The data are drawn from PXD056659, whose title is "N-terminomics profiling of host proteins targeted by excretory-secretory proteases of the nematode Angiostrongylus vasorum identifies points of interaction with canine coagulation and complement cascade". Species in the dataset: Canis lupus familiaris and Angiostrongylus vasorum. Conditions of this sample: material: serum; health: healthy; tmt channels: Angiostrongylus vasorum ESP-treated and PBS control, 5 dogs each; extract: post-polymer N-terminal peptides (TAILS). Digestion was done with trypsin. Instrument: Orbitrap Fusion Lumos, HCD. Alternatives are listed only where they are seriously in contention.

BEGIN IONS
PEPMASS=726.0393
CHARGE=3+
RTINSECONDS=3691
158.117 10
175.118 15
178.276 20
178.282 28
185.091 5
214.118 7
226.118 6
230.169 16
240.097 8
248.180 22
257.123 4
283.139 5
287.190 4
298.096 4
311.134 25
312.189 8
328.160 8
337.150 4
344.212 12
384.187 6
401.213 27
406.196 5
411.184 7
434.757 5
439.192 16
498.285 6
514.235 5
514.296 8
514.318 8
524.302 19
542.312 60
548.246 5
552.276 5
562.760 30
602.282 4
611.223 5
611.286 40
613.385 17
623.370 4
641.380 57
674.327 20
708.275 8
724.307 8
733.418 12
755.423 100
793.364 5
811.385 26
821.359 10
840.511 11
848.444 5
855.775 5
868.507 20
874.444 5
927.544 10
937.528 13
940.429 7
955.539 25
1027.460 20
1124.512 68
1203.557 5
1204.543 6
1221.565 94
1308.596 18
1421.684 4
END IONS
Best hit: (+229.16)-GGPTVNLSPPSEHC(+57.02)IPER (99%)
Mods: a TMT 6/10/11-plex tag on the N-terminus and carbamidomethylation on C14
Error: +0.7 ppm
Share of listed intensity explained: 79%
Bonds covered: 15 of 17
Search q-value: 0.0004
Protein match: Prothrombin (F2, A0A8C0SEK6)
Protein positions: 200-217
Precursor neutral mass: 2175.096 Da
Residues whose order the peaks leave open: P3-T4, P16-E17
Fragment ions:
175.118 y1
185.091 SP internal
214.118 VN internal
230.169 whole tag
287.190 b1
298.096 HC(+57.02) internal
344.212 b2
384.187 y3-NH3
401.213 y3
406.196 y6++
411.184 PPSE internal
514.235 y8++
514.296 y4
514.318 a4
524.302 b4-H2O
542.312 b4
548.246 PPSEH internal
562.760 y9++
602.282 y10-H2O++
611.223 PSEHC(+57.02) internal
611.286 y10++
613.385 a5
623.370 b5-H2O
641.380 b5
674.327 y5
708.275 PPSEHC(+57.02) internal
724.307 PSEHC(+57.02)I internal
755.423 b6
811.385 y6
840.511 a7
868.507 b7
927.544 a8
937.528 b8-H2O
940.429 y7
955.539 b8
1027.460 y8
1124.512 y9
1203.557 y10-H2O
1204.543 y10-NH3
1221.565 y10
1308.596 y11
1421.684 y12